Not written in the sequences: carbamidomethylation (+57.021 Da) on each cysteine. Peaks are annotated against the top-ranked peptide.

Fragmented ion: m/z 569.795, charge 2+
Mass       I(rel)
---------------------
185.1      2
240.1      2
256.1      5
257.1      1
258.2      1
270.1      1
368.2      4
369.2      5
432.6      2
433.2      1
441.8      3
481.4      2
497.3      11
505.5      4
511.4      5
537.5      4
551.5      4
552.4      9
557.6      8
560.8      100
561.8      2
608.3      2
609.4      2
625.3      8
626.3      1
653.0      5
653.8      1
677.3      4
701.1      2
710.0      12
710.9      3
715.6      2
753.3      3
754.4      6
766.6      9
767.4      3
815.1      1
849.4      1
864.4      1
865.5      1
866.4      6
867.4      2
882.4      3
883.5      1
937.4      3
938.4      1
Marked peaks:
  185.1 y1
  256.1 y2
  368.2 b3-NH3
  369.2 y3
  441.8 y7++
  497.3 y4
  560.8 prec-H2O++
  625.3 y5
  626.3 y5 13C
  753.3 b6-NH3
  754.4 y6
  866.4 b7-NH3
  867.4 b7-NH3 13C
  882.4 y7
  937.4 b8-NH3
  938.4 b8-NH3 13C
Possible peptides:
- QQQEQQLAR(+10) 99%
Mods: a heavy SILAC label on R9; Chemical formula: C39[13C]6H77N13[15N]4O17; Intensity explained: 63%; Cleavages seen: 7 of 8; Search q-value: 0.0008; Observed mass: 1137.575 Da

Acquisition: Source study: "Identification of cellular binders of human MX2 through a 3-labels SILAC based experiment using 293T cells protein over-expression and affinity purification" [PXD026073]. The sample was sourced from Homo sapiens. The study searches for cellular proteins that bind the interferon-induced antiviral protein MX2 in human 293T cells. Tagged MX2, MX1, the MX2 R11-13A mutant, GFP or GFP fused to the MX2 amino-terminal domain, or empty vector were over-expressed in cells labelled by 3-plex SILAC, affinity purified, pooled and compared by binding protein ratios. Sample conditions: strain: 293T; material: cell lysate; extract: streptavidin affinity purification. For digestion, trypsin was used. Acquired on LTQ Orbitrap Velos. Fragments were measured at unit resolution, so match them within 0.5 m/z.